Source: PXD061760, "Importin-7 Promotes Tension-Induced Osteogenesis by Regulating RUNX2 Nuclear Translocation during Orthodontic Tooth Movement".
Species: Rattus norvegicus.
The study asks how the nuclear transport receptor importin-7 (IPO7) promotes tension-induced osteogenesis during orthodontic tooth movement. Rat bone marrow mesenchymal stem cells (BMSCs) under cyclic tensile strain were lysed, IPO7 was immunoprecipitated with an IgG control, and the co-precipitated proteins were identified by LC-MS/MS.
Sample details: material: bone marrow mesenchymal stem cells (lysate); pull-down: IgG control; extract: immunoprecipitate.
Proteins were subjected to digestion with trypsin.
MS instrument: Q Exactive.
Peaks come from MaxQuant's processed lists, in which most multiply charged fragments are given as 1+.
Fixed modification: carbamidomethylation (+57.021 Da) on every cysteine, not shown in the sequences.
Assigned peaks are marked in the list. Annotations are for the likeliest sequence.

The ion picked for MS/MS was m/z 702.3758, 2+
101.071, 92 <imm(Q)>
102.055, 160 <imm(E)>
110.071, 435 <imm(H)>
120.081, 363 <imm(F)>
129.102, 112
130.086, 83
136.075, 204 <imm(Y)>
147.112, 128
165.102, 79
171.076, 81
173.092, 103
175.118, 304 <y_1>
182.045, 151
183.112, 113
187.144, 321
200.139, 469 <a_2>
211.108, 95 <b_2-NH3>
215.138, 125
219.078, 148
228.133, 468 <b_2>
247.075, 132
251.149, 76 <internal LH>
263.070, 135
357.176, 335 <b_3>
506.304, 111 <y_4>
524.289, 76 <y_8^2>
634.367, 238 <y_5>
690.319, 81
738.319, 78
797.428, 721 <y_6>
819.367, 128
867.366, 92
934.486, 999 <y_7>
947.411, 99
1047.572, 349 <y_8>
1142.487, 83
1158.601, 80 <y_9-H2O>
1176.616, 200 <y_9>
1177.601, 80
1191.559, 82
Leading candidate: NLELHYQAFLR - secure, 99%
Modifications: none
Chemical formula: C65H98N18O17
Theoretical neutral mass: 1402.7357 Da
Matched intensity: 70%
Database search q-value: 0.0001
Precursor neutral mass: 1402.737 Da
Residues the ladder does not order: N1-L2, A8-L10